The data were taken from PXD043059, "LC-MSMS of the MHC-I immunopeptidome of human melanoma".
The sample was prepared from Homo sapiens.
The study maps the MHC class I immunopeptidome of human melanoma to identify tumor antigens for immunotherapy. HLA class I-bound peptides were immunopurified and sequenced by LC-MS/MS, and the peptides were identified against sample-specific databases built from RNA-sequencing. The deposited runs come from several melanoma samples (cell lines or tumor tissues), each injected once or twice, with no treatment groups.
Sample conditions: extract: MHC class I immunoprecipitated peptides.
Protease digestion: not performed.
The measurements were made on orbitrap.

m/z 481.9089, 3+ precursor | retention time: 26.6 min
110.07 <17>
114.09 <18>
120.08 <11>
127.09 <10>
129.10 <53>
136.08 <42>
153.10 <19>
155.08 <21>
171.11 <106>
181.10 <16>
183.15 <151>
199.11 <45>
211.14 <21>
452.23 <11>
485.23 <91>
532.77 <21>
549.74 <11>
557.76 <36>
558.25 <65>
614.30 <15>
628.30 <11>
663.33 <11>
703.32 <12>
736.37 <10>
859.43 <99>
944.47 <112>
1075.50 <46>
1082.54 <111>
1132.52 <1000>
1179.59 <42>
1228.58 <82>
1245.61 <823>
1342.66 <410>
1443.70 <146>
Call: TPIGTDRNHNRY
ID confidence: 0.99
Intensity explained: 85%; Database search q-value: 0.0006; Protein: Tyrosine-protein kinase BAZ1B (BAZ1B, Q9UIG0); Location: 901-912; Measured neutral mass: 1442.705 Da; Residues whose order the peaks leave open: T5-D6, N8-H9, N10-Y12
Annotation:
y3 452.23
y5 703.32
y6 859.43
y8 1075.50
y9 1132.52
y10 1245.61
y11 1342.66
b2 199.11
y9-H2O++ 557.76
y9-NH3++ 558.25
y10-NH3 1228.58
y10-H2O++ 614.30
y11-NH3++ 663.33
b2-H2O 181.10
a2 171.11
precursor 1443.70
int PI-CO 183.15
int PI 211.14
immonium H 110.07
immonium Y 136.08